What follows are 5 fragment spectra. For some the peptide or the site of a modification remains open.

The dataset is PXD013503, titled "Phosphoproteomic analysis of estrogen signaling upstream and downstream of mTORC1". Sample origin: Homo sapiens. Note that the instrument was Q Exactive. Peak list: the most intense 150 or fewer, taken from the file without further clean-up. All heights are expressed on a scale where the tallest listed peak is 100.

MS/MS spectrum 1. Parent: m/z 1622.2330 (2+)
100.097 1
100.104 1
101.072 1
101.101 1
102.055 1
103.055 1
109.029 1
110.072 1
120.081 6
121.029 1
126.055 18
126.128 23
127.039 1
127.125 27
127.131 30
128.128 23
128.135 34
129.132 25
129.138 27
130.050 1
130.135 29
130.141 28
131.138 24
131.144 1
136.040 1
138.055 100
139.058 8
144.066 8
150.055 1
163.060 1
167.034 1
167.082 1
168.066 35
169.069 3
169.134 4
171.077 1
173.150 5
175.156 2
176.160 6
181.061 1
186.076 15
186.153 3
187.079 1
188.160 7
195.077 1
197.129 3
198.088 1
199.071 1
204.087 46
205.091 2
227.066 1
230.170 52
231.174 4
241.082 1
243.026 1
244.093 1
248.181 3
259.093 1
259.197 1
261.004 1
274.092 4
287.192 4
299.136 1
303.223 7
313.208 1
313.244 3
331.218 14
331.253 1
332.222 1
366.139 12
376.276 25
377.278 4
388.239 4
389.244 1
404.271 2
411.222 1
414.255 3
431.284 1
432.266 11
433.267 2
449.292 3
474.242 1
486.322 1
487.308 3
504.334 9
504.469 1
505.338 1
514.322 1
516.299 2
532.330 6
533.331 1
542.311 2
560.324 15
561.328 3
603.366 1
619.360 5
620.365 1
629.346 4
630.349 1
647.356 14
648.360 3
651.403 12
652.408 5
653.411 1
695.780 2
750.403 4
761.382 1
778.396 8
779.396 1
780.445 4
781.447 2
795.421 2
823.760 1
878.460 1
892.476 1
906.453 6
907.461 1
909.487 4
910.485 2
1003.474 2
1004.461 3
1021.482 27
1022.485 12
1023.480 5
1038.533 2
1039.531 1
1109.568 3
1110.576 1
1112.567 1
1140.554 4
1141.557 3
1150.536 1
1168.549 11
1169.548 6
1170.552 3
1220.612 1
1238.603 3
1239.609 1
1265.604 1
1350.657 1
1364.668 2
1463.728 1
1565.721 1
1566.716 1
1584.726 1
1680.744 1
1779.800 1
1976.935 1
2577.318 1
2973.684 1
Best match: (tmt)-TTQSMQDFPVVDS(ph)EEEAEEEFQK(tmt) as its M+2 isotope (prob. 99%)
Modifications: a TMT 6/10/11-plex tag on the N-terminus, phosphorylation on S13 and a TMT 6/10/11-plex tag on K23; Monoisotopic mass: 3240.4463 Da; Source protein: Tuftelin-interacting protein 11 (TFIP11, Q9UBB9); Protein positions: 198-220; Neutral mass: 3242.451 Da (M+2 peak)
Ions assigned:
101.072: Q immonium
102.055: E immonium
120.081: F immonium
126.128: reporter ion
127.125: reporter ion
127.131: reporter ion
128.128: reporter ion
128.135: reporter ion
129.132: reporter ion
129.138: reporter ion
130.135: reporter ion
130.141: reporter ion
131.138: reporter ion
131.144: reporter ion
230.170: intact tag
231.174: intact tag iso1
303.223: a_1
331.218: b_1
332.222: b_1 iso1
376.276: y_1
377.278: y_1 iso1
404.271: a_2
411.222: int PVVD
414.255: b_2-H2O
432.266: b_2
433.267: b_2 iso1
486.322: y_2-H2O
487.308: y_2-NH3
504.334: y_2
505.338: y_2 iso1
532.330: a_3
533.331: a_3 iso1
542.311: b_3-H2O
560.324: b_3
561.328: b_3 iso1
619.360: a_4
620.365: a_4 iso1
629.346: b_4-H2O
630.349: b_4-H2O iso1
647.356: b_4
648.360: b_4 iso1
651.403: y_3
652.408: y_3 iso1
653.411: y_3 iso2
750.403: a_5
778.396: b_5
779.396: b_5 iso1
780.445: y_4
781.447: y_4 iso1
878.460: a_6
906.453: b_6
907.461: b_6 iso1
909.487: y_5
910.485: y_5 iso1
1003.474: b_7-H2O
1004.461: b_7-NH3
1021.482: b_7
1022.485: b_7 iso1
1023.480: b_7 iso2
1038.533: y_6
1039.531: y_6 iso1
1109.568: y_7
1110.576: y_7 iso1
1140.554: a_8
1141.557: a_8 iso1
1150.536: b_8-H2O
1168.549: b_8
1169.548: b_8 iso1
1170.552: b_8 iso2
1238.603: y_8
1239.609: y_8 iso1
1265.604: b_9
1364.668: b_10
1463.728: b_11
1565.721: y_11-H3PO4
1566.716: y_11-H3PO4 iso1
1680.744: y_12-H3PO4
1779.800: y_13-H3PO4

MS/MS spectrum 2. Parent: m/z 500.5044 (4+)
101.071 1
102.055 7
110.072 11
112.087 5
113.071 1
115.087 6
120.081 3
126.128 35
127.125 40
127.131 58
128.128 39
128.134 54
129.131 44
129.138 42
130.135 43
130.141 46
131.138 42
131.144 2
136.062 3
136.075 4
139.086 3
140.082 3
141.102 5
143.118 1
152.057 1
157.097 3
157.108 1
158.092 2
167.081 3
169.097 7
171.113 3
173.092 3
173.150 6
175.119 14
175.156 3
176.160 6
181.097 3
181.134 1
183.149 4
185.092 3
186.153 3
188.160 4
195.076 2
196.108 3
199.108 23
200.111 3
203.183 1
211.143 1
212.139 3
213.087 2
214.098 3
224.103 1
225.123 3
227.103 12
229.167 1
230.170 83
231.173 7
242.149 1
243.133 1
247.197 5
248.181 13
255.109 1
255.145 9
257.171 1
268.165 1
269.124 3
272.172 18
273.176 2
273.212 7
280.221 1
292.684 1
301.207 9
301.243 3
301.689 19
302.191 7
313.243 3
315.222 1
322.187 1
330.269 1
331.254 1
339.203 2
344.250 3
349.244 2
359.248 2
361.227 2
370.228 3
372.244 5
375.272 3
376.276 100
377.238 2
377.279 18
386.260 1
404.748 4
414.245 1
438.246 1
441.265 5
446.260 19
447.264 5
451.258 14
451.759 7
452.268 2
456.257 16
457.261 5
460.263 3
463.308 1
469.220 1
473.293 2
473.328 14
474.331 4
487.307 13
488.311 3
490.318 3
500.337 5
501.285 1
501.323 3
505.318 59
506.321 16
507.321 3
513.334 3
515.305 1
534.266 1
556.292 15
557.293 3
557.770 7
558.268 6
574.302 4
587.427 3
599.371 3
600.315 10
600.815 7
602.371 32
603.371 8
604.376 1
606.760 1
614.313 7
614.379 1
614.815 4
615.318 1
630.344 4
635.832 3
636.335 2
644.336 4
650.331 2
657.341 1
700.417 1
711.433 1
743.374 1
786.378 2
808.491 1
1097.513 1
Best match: unknown
Neutral mass: 1997.988 Da

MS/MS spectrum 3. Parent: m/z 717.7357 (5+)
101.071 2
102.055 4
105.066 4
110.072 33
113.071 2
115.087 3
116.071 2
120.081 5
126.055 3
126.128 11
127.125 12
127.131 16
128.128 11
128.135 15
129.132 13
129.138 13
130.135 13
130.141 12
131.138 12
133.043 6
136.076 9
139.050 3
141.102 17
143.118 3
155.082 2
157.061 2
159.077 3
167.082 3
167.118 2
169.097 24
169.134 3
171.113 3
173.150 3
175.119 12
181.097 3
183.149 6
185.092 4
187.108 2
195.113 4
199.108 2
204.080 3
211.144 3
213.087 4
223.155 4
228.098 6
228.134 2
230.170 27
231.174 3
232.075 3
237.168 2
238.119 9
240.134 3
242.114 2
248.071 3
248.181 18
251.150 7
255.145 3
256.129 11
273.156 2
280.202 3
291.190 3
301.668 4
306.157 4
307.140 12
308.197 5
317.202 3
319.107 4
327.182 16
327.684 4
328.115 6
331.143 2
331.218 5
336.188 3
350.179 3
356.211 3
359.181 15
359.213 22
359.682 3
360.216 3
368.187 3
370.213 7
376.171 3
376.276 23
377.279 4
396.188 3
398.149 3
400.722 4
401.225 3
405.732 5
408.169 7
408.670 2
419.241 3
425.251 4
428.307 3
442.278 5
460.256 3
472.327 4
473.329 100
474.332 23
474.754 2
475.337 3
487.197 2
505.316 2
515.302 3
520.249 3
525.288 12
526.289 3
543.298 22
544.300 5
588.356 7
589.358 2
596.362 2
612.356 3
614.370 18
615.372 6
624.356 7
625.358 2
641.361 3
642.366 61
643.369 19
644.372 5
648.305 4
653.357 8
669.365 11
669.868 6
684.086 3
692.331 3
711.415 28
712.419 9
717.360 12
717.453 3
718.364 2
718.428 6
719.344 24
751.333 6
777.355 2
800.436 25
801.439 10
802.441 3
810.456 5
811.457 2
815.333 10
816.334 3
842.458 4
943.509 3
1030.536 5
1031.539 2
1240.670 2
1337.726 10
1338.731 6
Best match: no peptide assigned
Neutral mass: 3583.642 Da

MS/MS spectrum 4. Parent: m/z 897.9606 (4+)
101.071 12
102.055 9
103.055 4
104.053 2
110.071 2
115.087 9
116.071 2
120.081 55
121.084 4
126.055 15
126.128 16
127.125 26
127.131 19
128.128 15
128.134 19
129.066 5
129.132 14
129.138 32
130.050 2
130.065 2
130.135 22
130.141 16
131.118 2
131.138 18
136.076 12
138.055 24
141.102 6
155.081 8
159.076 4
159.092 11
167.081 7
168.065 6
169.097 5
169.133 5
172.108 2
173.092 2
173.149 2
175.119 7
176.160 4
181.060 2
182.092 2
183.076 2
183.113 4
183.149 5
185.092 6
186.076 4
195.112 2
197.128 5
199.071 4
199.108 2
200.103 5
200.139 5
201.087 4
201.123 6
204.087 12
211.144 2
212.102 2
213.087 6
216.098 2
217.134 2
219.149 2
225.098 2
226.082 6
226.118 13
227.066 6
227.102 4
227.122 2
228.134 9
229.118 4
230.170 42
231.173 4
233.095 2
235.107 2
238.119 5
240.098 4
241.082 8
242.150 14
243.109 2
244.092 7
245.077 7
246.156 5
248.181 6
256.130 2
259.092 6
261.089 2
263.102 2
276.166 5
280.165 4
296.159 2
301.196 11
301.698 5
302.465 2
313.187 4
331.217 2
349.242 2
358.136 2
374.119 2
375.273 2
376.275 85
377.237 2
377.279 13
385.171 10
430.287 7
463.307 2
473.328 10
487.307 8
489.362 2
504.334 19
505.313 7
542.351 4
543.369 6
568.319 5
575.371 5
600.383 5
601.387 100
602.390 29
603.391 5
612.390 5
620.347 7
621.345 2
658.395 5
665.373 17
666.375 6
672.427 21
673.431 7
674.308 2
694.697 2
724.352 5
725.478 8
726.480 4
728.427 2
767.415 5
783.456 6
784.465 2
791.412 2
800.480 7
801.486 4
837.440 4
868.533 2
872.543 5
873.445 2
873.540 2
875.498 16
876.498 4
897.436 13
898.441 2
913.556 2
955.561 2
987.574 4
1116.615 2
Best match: not identified
Neutral mass: 3587.813 Da

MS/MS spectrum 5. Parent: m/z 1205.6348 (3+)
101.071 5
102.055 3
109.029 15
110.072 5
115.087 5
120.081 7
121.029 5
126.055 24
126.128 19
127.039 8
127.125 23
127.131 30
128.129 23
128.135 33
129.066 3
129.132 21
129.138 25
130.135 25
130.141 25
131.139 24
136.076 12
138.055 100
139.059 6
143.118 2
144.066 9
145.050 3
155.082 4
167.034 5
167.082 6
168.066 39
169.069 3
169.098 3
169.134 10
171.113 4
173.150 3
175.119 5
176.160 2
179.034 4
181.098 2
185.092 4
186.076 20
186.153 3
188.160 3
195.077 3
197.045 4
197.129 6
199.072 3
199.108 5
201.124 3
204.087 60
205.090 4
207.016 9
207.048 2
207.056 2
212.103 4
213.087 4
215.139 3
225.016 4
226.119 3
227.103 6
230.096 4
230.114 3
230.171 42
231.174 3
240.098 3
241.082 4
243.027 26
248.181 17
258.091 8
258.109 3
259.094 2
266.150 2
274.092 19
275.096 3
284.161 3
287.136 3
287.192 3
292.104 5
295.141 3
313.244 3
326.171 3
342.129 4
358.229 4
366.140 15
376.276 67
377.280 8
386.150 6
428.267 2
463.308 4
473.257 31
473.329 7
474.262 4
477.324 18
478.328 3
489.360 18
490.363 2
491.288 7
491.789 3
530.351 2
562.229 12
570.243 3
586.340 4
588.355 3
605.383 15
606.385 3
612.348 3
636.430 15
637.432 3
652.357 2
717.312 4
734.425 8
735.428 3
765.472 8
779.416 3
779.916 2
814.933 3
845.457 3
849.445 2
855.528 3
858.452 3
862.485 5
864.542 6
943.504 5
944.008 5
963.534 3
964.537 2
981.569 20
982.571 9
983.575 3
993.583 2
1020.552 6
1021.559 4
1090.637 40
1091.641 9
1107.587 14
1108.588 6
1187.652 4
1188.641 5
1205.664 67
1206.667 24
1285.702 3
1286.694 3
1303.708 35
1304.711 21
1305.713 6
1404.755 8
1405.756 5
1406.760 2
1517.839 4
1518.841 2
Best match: unidentified
Neutral mass: 3613.883 Da